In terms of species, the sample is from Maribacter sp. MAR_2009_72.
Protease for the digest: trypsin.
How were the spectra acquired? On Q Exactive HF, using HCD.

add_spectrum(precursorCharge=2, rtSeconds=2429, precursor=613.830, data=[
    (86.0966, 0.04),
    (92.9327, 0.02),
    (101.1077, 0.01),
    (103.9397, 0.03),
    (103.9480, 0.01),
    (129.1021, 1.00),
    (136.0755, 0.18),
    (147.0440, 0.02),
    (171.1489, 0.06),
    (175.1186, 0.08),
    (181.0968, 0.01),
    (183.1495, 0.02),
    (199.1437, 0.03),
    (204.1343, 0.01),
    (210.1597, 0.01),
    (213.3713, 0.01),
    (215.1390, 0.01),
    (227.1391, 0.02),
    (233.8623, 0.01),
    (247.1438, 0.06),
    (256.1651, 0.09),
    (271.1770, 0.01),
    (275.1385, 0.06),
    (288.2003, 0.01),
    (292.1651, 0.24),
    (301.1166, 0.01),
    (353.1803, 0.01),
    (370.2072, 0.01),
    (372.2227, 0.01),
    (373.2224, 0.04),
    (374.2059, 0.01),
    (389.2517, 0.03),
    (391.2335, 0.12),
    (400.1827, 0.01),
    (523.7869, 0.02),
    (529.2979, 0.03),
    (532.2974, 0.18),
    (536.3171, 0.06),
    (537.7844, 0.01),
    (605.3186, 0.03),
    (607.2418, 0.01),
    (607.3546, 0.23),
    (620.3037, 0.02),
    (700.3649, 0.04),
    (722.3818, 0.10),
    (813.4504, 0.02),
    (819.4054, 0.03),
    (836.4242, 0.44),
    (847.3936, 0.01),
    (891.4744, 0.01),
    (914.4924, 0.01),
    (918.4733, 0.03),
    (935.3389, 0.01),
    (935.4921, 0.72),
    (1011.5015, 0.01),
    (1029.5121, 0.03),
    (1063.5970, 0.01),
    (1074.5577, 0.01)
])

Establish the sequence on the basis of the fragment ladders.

Precursor at m/z 613.830 and 2+, hence neutral mass 1225.645 Da.

y series, read from the C-terminus, beginning at water plus a proton (19.018):
y1 175.1186: +156.1008 = R
y2 288.2003: +113.0817 = L/I
y3 389.2517: +101.0514 = T
y4 536.3171: +147.0654 = F
y5 607.3546: +71.0375 = A
y6 722.3818: +115.0272 = D
y7 836.4242: +114.0424 = N
y8 935.4921: +99.0679 = V
y9 1063.5970: +128.1049 = K
Delta mass, final y ion to intact peptide (MH+): 163.06 = Y

With a proton (1.007) as the starting point, the b ladder from the N-terminus reads:
b2 292.1651: +291.1578 = maybe K + Y; order not shown
b3 391.2335: +99.0684 = V
b5 620.3037: +229.0702 = maybe D + N; order not shown

With a calculated mass of 1225.646 Da, YKVNDAFTLR is the matched peptide. The steps do not tell L from I, so the letters chosen there are not shown by the ladders.

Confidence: very strong, 99%
Labelled peaks:
y8	935.4921
y7	836.4242
b2	292.1651
y5	607.3546
imm. Y	136.0755
y9++	532.2974
b3	391.2335
y6	722.3818
y1	175.1186
b2-NH3	275.1385
y4	536.3171
imm. L/I	86.0966
b3-H2O	373.2224
precursor-NH3++	605.3186
y3	389.2517
y8-NH3	918.4733
y7-NH3	819.4054
y9-NH3++	523.7869
b5	620.3037
imm. K	101.1077
internal VNDA	400.1827
y9	1063.5970
y3-NH3	372.2227
b3-NH3	374.2059
y2	288.2003
internal TL	215.1390
y2-NH3	271.1770
y6-NH3++	353.1803
Another precursor seems to contribute: VVDTLGNPIDGK/2 at m/z 614.33, with b2 199.1437, y2 204.1343, y5 529.2979, y7 700.3649, y8 813.4504, y9 914.4924, y10 1029.5121